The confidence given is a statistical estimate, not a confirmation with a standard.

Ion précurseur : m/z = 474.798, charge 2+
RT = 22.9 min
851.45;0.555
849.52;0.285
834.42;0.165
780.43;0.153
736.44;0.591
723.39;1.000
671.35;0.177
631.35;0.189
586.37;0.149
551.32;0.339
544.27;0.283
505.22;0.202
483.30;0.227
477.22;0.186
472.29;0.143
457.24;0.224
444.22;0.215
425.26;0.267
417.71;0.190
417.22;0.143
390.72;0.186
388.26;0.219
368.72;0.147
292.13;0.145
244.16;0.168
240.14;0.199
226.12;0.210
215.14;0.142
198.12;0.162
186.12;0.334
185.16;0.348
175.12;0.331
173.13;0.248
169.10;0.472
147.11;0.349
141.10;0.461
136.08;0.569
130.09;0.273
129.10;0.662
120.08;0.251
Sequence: VLK[+57.0215]YAGLK
Assignment confidence: 0.90
Formula: C45H77N11O11
Bond coverage: 5 of 7
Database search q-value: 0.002
Protein: Acetyl-CoA acetyltransferase, mitochondrial (Acat1, Q8QZT1)
Residues: 333-340
Organism: Mus musculus
Fragment annotation:
129.10 → y1-H2O
130.09 → y1-NH3
136.08 → imm. Y
147.11 → y1
185.16 → a2
292.13 → internal-YAG
368.72 → y6(2+)
388.26 → y4
425.26 → y7(2+)
551.32 → y5
736.44 → y6
849.52 → y7

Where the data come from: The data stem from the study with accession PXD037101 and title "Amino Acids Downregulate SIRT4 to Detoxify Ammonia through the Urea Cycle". The sample under study is from Mus musculus. Recorded for this sample: material: liver; extract: carbamyl-lysine peptide immunoenrichment. Protease used: trypsin. Mass spectrometer Orbitrap Fusion Lumos, fragmentation HCD.